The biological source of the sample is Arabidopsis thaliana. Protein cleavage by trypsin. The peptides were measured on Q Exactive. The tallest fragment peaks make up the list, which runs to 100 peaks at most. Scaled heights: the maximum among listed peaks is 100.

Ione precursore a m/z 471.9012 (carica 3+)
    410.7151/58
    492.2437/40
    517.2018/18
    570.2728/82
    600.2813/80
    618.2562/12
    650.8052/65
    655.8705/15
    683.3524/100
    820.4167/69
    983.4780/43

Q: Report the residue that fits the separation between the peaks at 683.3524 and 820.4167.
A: Peak-to-peak difference 137.0643; matches histidine (H), residue mass 137.0589.

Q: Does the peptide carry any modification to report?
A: The answer is no.

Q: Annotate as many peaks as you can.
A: 570.2728 [y4]; 683.3524 [y5]; 820.4167 [y6]; 410.7151 [y6++]; 983.4780 [y7]; 492.2437 [y7++]; 600.2813 [y9++]; 650.8052 [y10++]; 517.2018 [internal-SEYH]

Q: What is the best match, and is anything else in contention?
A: LTSEYHIYMTR
Match confidence: 99%

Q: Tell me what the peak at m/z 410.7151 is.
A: The ion observed at m/z 410.7151 is y6++. It represents the last 6 residues (HIYMTR), charge 2+.

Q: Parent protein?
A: Aspartate aminotransferase, mitochondrial (ASP1, P46643), residues 392 to 402 (other genes whose proteins hold it: 3).

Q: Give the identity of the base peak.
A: m/z 683.3524 is identified as y5, representing the last 5 residues (IYMTR), charge 1+.

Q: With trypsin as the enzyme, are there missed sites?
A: None.